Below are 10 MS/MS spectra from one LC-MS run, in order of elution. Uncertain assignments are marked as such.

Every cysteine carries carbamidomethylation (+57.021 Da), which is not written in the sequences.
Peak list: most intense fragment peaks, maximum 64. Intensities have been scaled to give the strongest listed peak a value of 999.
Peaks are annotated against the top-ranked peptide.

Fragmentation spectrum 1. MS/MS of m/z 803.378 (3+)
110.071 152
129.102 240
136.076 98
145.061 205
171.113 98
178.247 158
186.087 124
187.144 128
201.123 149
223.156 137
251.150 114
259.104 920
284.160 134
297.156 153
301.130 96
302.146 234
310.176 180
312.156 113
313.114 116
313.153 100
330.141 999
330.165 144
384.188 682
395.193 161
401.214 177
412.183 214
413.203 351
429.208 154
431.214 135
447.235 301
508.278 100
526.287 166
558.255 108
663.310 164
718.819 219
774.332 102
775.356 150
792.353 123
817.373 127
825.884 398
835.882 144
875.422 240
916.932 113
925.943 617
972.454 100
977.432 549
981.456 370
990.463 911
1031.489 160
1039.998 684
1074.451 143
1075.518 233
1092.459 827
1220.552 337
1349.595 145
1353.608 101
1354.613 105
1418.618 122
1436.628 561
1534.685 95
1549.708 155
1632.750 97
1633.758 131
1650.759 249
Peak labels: {"310.176": "y(2) +YK", "447.235": "y(3) +H", "663.310": "y(5) +TD", "792.353": "y(6) +E", "977.432": "y(8) +GQ", "1092.459": "y(9) +D", "1220.552": "y(10) +K", "1349.595": "y(11) +E", "1436.628": "y(12) +S", "718.819": "y(12)^2", "1549.708": "y(13) +I", "775.356": "y(13)^2", "1650.759": "y(14) +T", "825.884": "y(14)^2", "875.422": "y(15)^2 +V", "925.943": "y(16)^2 +T", "990.463": "y(17)^2 +E", "1039.998": "y(18)^2 +V", "1075.518": "y(19)^2 +A", "145.061": "b(2) +SG", "259.104": "b(3) +N", "330.141": "b(4) +A", "429.208": "b(5) +V", "558.255": "b(6) +E", "981.456": "b(19)^2", "129.102": "y(1)-H2O", "1074.451": "y(9)-H2O", "1418.618": "y(12)-H2O", "1632.750": "y(14)-H2O", "817.373": "y(14)-NH3^2", "916.932": "y(16)-H2O^2", "1031.489": "y(18)-NH3^2", "313.114": "b(4)-NH3", "412.183": "b(5)-NH3", "972.454": "b(19)-H2O^2", "302.146": "a(4)", "401.214": "a(5)", "171.113": "internal AV", "186.087": "internal NA", "201.123": "internal TV", "301.130": "internal HY", "312.156": "internal VET-H2O", "330.165": "internal VET", "431.214": "internal ETVT", "110.071": "H immonium", "136.076": "Y immonium", "1633.758": "y(14)-H2O+i"}
Rank 1: SGNAVETVTISEKDGQETDHYK
Estimated probability: 99%
Molecular formula: C100H158N28O41; Intensity explained: 81%; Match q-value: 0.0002; Precursor neutral mass: 2407.112 Da; Residues the ladder does not order: S1-G2, G15-Q16, T18-D19, Y21-K22

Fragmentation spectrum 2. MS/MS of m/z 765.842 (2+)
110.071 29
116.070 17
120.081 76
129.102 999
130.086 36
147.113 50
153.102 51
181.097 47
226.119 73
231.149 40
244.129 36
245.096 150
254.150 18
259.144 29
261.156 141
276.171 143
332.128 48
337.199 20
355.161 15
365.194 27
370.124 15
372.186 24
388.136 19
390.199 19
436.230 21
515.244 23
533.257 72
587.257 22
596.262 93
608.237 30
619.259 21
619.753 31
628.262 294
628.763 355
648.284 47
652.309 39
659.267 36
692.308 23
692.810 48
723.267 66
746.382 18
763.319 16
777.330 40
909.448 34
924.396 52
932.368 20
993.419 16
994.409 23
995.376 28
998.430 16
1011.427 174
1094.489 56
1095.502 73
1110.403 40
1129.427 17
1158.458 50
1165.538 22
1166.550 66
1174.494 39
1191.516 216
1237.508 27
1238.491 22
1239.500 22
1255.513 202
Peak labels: {"147.113": "y(1) +K", "261.156": "y(2) +N", "390.199": "y(3) +E", "533.257": "y(4) +E[+14.0157]", "648.284": "y(5) +D", "777.330": "y(6) +E", "924.396": "y(7) +F", "1011.427": "y(8) +S", "1158.458": "y(9) +M[+15.9949]", "1255.513": "y(10) +P", "628.262": "y(10)^2", "692.308": "y(11)^2 +K", "276.171": "b(2) +FK", "998.430": "b(8)", "129.102": "y(1)-H2O", "130.086": "y(1)-NH3", "244.129": "y(2)-NH3", "372.186": "y(3)-H2O", "515.244": "y(4)-H2O", "993.419": "y(8)-H2O", "994.409": "y(8)-NH3", "1191.516": "y(10)-CH4SO", "1237.508": "y(10)-H2O", "1238.491": "y(10)-NH3", "596.262": "y(10)-CH4SO^2", "619.259": "y(10)-H2O^2", "619.753": "y(10)-NH3^2", "259.144": "b(2)-NH3", "332.128": "internal PM[+15.9949]S", "370.124": "internal EDE[+14.0157]-H2O", "388.136": "internal EDE[+14.0157]", "608.237": "internal PM[+15.9949]SFE", "723.267": "internal PM[+15.9949]SFED", "120.081": "F immonium", "628.763": "y(10)^2+i", "1239.500": "y(10)-NH3+i"}
Rank 1: FKPM[+15.9949]SFEDE[+14.0157]ENK
Estimated probability: 90%
Molecular formula: C67H99N15O24S; Intensity explained: 77%; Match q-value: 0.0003; Precursor neutral mass: 1529.669 Da; Residues the ladder does not order: none

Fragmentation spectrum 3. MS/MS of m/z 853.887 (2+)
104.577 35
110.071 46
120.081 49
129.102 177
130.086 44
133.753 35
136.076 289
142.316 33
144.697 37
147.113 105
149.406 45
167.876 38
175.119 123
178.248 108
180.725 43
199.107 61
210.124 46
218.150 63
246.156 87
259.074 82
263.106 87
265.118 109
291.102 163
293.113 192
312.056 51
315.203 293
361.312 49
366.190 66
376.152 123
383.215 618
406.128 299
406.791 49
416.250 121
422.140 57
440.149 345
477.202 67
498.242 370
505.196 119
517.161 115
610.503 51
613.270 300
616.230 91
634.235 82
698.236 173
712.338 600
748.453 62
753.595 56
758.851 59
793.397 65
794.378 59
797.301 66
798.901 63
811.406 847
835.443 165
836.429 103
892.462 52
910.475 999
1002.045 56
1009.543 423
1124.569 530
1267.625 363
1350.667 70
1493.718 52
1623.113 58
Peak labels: {"175.119": "y(1) +R", "246.156": "y(2) +A", "383.215": "y(3) +H", "498.242": "y(4) +D", "613.270": "y(5) +D", "712.338": "y(6) +V", "811.406": "y(7) +V", "910.475": "y(8) +V", "1009.543": "y(9) +V", "1124.569": "y(10) +D", "1267.625": "y(11) +E[+14.0157]", "293.113": "b(2) +YE", "440.149": "b(3) +M[+15.9949]", "698.236": "b(5) +E[+14.0157]D", "797.301": "b(6) +V", "366.190": "y(3)-NH3", "793.397": "y(7)-H2O", "794.378": "y(7)-NH3", "892.462": "y(8)-H2O", "1350.667": "y(12)-CH4SO", "376.152": "b(3)-CH4SO", "422.140": "b(3)-H2O", "634.235": "b(5)-CH4SO", "265.118": "a(2)", "263.106": "internal M[+15.9949]E[+14.0157]-CO", "291.102": "internal M[+15.9949]E[+14.0157]", "406.128": "internal M[+15.9949]E[+14.0157]D", "505.196": "internal M[+15.9949]E[+14.0157]DV", "110.071": "H immonium", "136.076": "Y immonium"}
Rank 1: YEM[+15.9949]E[+14.0157]DVVVVDDHAR
Estimated probability: 90%
Molecular formula: C72H111N19O27S; Intensity explained: 75%; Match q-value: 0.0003; Organism: Prevotella intermedia; Precursor neutral mass: 1705.759 Da; Residues the ladder does not order: Y1-E2

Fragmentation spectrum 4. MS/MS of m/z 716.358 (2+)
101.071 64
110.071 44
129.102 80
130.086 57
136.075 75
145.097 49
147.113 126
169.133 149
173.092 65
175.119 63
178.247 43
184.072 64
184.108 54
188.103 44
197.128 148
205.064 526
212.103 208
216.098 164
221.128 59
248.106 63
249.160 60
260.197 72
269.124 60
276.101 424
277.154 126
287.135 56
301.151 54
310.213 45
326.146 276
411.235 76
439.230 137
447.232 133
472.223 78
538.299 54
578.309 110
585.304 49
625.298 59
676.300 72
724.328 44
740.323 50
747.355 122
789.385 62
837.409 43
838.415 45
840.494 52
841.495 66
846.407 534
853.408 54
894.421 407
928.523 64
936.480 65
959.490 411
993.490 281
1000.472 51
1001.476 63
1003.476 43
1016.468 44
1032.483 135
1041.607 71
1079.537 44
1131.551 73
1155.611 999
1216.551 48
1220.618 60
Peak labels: {"175.119": "y(1) +R", "747.355": "y(6)", "894.421": "y(7) +F", "993.490": "y(8) +V", "1220.618": "y(10) +NL", "212.103": "b(2) +[+26.0157]-AN", "326.146": "b(3) +N", "439.230": "b(4) +L", "538.299": "b(5) +V", "184.108": "a(2)", "411.235": "a(4)", "110.071": "H immonium", "136.075": "Y immonium"}
Rank 1: [+26.0157]-ANNLVFTYNHGR
Estimated probability: 80%
Precursor neutral mass: 1430.701 Da

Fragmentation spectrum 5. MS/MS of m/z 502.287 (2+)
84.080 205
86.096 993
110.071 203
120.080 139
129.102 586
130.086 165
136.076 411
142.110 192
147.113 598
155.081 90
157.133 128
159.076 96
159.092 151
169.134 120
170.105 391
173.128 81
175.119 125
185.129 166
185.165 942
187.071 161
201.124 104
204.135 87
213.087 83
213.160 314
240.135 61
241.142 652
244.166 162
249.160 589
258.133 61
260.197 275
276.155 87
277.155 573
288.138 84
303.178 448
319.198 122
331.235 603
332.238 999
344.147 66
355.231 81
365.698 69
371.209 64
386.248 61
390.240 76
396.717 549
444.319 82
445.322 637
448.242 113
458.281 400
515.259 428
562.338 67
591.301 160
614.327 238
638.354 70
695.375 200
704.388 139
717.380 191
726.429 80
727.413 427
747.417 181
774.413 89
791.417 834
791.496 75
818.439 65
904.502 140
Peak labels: {"147.113": "y(1) +K", "319.198": "y(3) +AT", "448.242": "y(4) +E", "591.301": "y(5) +E[+14.0157]", "704.388": "y(6) +L", "791.417": "y(7) +S", "904.502": "y(8) +L", "213.160": "b(2) +VL", "129.102": "y(1)-H2O", "130.086": "y(1)-NH3", "185.165": "a(2)", "344.147": "internal E[+14.0157]EA", "84.080": "K-NH3 immonium", "86.096": "L/I immonium"}
Rank 1: VLSLE[+14.0157]EATK
Estimated probability: 85%
Lower-ranked matches: VLSLEE[+14.0157]ATK, probability 5%
The peaks do not settle the modification site.
Molecular formula: C44H78N10O16; Intensity explained: 32%; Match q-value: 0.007; Precursor neutral mass: 1002.559 Da; Residues the ladder does not order: A7-T8

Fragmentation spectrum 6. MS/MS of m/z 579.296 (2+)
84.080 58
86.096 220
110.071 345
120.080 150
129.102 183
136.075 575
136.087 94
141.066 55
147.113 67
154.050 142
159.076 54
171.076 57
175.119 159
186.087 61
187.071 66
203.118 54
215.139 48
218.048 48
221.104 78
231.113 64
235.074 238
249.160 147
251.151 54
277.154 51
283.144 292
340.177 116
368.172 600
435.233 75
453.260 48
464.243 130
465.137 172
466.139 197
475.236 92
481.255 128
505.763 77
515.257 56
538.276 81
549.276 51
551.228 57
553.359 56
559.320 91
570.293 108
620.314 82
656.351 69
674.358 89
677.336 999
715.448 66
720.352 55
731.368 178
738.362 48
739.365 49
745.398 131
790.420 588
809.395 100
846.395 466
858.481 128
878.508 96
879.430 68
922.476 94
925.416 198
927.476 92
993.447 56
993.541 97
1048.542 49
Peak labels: {"175.119": "y(1) +R", "435.233": "y(3) +PY", "549.276": "y(4) +N", "620.314": "y(5) +A", "677.336": "y(6) +G", "790.420": "y(7) +L", "927.476": "y(8) +H", "464.243": "y(8)^2", "231.113": "b(2) +[+26.0157]-FG", "368.172": "b(3) +H", "481.255": "b(4) +L", "538.276": "b(5) +G", "203.118": "a(2)", "340.177": "a(3)", "453.260": "a(4)", "570.293": "p-H2O^2", "186.087": "internal AN", "251.151": "internal HL", "86.096": "L/I immonium", "110.071": "H immonium", "120.080": "F immonium", "136.075": "Y immonium"}
Rank 1: [+26.0157]-FGHLGANPYR
Estimated probability: 75%
Precursor neutral mass: 1156.577 Da

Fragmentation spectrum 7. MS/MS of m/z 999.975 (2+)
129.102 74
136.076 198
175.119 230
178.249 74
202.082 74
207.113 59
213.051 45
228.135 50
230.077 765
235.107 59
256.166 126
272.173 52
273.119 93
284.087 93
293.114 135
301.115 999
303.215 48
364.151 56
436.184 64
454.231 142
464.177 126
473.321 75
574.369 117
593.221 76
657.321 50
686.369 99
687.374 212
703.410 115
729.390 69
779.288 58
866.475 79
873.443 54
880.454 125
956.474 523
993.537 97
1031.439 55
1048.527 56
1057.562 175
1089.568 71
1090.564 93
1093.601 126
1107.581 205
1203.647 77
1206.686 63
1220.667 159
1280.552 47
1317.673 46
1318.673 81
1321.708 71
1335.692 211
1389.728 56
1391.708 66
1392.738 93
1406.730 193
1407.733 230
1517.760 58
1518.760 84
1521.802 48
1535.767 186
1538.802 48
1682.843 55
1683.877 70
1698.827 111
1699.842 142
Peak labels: none
Rank 1: none found
Precursor neutral mass: 1997.935 Da

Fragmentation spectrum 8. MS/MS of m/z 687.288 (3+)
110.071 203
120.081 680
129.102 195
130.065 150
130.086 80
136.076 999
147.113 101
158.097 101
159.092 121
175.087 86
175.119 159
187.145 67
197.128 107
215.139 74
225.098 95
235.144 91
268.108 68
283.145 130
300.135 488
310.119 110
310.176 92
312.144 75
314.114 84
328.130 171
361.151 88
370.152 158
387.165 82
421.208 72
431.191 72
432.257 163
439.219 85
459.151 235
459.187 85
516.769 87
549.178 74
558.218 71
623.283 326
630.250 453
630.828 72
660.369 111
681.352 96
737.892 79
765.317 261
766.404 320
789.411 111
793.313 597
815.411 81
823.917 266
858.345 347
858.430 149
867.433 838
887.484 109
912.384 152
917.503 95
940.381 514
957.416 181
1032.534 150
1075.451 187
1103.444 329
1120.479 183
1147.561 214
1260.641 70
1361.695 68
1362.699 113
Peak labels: {"147.113": "y(1) +K", "310.176": "y(2) +Y", "439.219": "y(3) +E", "858.345": "y(6) +GCW[+15.9949]", "957.416": "y(7) +V", "1120.479": "y(8) +Y", "387.165": "b(3) +RDD", "630.250": "b(5) +EN", "793.313": "b(6) +Y", "940.381": "b(7) +F", "1103.444": "b(8) +Y", "129.102": "y(1)-H2O", "130.086": "y(1)-NH3", "421.208": "y(3)-H2O", "623.283": "y(4)-H2O", "312.144": "y(4)-H2O^2", "765.317": "a(6)", "912.384": "a(7)", "1075.451": "a(8)", "549.178": "internal GCW[+15.9949]E", "120.081": "F immonium", "136.076": "Y immonium", "159.092": "W immonium"}
Rank 1: RDDENYFYVGCW[+15.9949]EYK
Estimated probability: 75%
Precursor neutral mass: 2058.842 Da

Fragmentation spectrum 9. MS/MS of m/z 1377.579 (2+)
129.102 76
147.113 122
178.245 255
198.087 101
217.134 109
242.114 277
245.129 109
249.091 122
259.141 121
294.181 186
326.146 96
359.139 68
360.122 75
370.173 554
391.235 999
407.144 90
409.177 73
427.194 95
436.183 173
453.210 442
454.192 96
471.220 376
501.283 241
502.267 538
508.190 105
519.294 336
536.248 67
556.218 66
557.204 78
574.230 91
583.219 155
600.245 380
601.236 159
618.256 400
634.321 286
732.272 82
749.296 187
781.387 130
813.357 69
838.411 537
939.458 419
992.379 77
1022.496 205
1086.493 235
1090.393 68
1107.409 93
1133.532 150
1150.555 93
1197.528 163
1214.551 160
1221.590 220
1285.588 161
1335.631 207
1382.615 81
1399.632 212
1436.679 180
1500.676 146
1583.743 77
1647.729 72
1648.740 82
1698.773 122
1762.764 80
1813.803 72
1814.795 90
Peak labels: none
Rank 1: unknown
Precursor neutral mass: 2753.143 Da

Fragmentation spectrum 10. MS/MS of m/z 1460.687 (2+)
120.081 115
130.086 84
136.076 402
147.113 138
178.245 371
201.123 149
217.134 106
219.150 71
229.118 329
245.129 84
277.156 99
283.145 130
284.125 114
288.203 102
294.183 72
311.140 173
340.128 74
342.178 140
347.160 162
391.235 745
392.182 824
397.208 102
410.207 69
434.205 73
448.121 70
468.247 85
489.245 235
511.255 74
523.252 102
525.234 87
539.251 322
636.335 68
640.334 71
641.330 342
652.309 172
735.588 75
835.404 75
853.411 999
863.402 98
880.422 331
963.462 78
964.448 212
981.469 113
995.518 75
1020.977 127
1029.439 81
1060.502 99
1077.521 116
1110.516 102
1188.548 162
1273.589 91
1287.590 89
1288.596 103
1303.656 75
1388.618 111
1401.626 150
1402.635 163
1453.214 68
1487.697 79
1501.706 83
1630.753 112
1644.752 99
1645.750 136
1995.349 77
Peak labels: {"147.113": "y(1) +K", "294.183": "y(2) +F", "391.235": "y(3) +P", "641.330": "y(5) +SY", "853.411": "y(7) +PD", "981.469": "y(8) +Q", "1287.590": "y(10) +YE[+14.0157]", "1401.626": "y(11) +N", "1644.752": "y(14) +GSV", "1020.977": "y(18)^2", "229.118": "b(2) +DI", "392.182": "b(3) +Y", "539.251": "b(4) +F", "880.422": "b(8)", "130.086": "y(1)-NH3", "277.156": "y(2)-NH3", "835.404": "y(7)-H2O", "963.462": "y(8)-H2O", "964.448": "y(8)-NH3", "863.402": "b(8)-NH3", "201.123": "a(2)", "511.255": "a(4)", "217.134": "internal PF-CO", "245.129": "internal PF", "283.145": "internal YF-CO", "284.125": "internal PGE", "311.140": "internal YF", "342.178": "internal VGNA", "397.208": "internal PGEL", "410.207": "internal YFV", "120.081": "F immonium", "136.076": "Y immonium", "1288.596": "y(10)+i", "1402.635": "y(11)+i", "1645.750": "y(14)+i"}
Rank 1: DIYFVGNAPGELGSVNYE[+14.0157]QPDSYPFK
Estimated probability: 60%
Precursor neutral mass: 2919.359 Da

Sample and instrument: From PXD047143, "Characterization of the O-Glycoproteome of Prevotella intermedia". Sampled organism(s): Prevotella intermedia ATCC 25611 = DSM 20706. Recorded for this sample: strain: ATCC 25611. Proteins were cut into peptides with trypsin. Measured on Orbitrap Fusion Lumos.